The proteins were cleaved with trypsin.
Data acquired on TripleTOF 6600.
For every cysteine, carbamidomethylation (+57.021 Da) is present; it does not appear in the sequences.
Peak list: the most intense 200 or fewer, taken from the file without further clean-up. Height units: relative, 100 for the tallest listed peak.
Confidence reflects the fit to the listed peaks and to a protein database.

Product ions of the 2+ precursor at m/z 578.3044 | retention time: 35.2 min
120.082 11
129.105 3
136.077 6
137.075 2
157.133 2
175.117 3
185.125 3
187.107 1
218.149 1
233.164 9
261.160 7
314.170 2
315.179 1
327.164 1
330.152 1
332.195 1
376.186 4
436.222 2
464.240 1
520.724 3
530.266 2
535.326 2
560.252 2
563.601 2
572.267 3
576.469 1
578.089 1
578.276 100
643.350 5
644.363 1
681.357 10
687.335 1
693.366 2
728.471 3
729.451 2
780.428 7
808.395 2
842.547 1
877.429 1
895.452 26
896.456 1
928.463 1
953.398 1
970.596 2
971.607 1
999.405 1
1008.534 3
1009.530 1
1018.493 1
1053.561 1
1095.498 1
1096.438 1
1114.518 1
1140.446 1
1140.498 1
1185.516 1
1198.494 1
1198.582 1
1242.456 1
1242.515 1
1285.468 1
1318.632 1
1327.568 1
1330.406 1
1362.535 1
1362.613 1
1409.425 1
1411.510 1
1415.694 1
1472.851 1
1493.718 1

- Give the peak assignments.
  120.082 is imm F; 136.077 is imm Y; 175.117 is y1; 233.164 is a2; 261.160 is b2; 376.186 is b3; 681.357 is y5; 780.428 is y6; 895.452 is y7; 896.456 is y7+i; 1008.534 is y8; 1009.530 is y8+i

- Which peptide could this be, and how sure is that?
  FLDVYETLR
Estimated probability: 99%
Runners-up: -